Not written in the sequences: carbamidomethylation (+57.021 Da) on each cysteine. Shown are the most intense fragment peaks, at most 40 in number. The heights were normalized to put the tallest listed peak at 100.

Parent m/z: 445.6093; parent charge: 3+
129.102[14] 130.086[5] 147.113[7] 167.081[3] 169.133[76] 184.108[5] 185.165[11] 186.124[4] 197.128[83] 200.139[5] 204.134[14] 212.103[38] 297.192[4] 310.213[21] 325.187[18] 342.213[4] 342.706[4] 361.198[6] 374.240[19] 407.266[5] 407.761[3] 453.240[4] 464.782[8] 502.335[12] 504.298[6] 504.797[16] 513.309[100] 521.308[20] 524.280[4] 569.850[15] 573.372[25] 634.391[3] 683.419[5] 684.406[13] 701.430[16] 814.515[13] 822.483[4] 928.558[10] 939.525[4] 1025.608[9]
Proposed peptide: PVIPNIQAKGLGK
Conf.: near certain
Modified residues: none; Elemental formula: C61H107N17O16; Calculated mass: 1333.8082 Da; Error: -1.6 ppm; Backbone bonds with an ion: 10 of 12; Stretches of unproven order: P1-V2, G10-L11
Ion assignments: 147.113 = y1 +K, 204.134 = y2 +G, 374.240 = y4 +GL, 502.335 = y5 +K, 573.372 = y6 +A, 701.430 = y7 +Q, 814.515 = y8 +I, 407.761 = y8++, 928.558 = y9 +N, 464.782 = y9++, 1025.608 = y10 +P, 513.309 = y10++, 569.850 = y11++ +I, 197.128 = b2 +PV, 310.213 = b3 +I, 407.266 = b4 +P, 521.308 = b5 +N, 634.391 = b6 +I, 129.102 = y1-H2O, 130.086 = y1-NH3, 186.124 = y2-H2O, 684.406 = y7-NH3, 342.706 = y7-NH3++, 504.797 = y10-NH3++, 169.133 = a2, 184.108 = internal-PN-CO, 200.139 = internal-AK, 212.103 = internal-PN, 325.187 = internal-IPN, 524.280 = internal-PNIQA

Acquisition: Experimental condition: run type: standard. The technique used to fragment the peptides was HCD. Sample: chemically synthesised peptides.